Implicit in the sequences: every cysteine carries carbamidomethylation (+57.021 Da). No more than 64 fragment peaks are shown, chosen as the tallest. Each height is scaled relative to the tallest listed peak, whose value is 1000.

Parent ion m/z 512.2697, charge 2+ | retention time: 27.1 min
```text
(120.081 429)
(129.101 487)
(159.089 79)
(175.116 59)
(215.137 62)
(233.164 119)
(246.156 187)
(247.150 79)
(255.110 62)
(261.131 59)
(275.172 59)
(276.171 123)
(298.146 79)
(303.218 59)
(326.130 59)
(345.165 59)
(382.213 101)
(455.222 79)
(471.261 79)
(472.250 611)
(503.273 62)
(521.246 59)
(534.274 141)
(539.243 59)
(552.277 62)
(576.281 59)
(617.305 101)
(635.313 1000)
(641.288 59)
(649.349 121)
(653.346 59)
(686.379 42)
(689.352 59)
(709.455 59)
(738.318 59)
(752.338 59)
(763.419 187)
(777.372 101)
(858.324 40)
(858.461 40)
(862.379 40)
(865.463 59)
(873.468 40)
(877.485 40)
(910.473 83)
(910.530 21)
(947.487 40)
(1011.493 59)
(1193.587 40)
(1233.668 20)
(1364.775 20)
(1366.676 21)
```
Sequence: (+42.01)-AFKYPEAR [confident, 99%]
Calculated monoisotopic mass: 1022.5185 Da; Share of listed intensity explained: 54%; Cleavages seen: 6 of 7; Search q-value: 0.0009
Ion assignments:
- 175.116: y1
- 246.156: y2
- 472.250: y4
- 635.313: y5
- 763.419: y6
- 382.213: y6^2
- 910.473: y7
- 552.277: b4
- 455.222: y4-17
- 617.305: y5-18
- 534.274: b4-18
- 276.171: FK internal
- 120.081: imm. F

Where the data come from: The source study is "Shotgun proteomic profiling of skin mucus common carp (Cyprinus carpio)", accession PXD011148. Derived from Cyprinus carpio. The sample: material: skin mucus; treatment: non-exposed control; group: non-exposed control. Proteins were subjected to digestion with trypsin. Run on TripleTOF 5600.